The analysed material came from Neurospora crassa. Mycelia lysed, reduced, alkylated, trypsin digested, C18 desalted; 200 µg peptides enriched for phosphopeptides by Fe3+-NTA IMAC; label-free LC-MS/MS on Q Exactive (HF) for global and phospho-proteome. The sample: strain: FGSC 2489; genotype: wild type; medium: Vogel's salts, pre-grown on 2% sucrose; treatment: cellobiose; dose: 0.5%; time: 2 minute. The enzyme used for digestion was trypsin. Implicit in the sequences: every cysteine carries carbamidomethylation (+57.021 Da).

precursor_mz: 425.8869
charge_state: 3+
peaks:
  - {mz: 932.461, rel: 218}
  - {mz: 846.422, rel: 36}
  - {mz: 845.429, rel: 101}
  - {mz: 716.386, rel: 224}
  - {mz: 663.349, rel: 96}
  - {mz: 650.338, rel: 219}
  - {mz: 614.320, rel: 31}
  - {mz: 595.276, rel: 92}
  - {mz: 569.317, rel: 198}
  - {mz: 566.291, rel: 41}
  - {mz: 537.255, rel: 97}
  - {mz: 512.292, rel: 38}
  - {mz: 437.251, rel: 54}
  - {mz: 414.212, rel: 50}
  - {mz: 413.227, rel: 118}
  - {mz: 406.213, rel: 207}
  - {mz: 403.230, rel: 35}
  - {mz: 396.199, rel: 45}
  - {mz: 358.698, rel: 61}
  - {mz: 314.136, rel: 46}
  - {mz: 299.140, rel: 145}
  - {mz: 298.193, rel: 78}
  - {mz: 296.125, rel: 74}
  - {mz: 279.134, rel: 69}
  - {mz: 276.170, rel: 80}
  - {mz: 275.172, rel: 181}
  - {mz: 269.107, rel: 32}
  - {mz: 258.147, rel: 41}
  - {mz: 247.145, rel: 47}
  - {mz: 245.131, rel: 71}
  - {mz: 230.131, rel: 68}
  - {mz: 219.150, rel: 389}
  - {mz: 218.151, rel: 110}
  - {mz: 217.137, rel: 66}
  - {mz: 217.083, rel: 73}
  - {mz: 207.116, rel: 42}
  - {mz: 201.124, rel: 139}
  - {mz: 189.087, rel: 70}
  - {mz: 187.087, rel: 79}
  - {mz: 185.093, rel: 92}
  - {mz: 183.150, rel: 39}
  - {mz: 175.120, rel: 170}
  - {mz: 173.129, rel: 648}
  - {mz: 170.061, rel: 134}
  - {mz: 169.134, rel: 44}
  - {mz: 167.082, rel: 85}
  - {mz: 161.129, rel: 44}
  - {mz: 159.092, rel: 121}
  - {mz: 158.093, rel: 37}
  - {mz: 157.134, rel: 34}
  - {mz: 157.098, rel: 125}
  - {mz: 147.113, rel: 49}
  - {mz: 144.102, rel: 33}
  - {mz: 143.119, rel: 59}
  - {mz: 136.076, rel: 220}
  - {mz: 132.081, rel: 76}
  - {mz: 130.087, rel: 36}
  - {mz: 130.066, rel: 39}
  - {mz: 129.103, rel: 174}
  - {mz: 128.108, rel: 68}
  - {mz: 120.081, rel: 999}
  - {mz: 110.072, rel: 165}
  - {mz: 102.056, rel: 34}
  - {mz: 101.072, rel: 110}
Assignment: FVPSEFGVHTR
Match probability: 0.99
Other possibilities: nothing close
PTMs: none
Calculated monoisotopic mass: 1274.6408 Da
Precursor mass error: -1.5 ppm
Intensity explained: 42%
Protein match: NmrA-like domain-containing protein (NCU06945, Q7S0H1)
Location: 102-112
Protein's organism: Neurospora crassa
Precursor neutral mass: 1274.639 Da
Order taken from the database: F1-V2
Ions assigned:
175.120,y1
276.170,y2
413.227,y3
207.116,y3++
512.292,y4
569.317,y5
716.386,y6
358.698,y6++
845.429,y7
932.461,y8
247.145,b2
158.093,y1-NH3
396.199,y3-NH3
414.212,y7-H2O++
219.150,a2
296.125,internal-PSE-H2O
314.136,internal-PSE
102.056,immonium E
110.072,immonium H
120.081,immonium F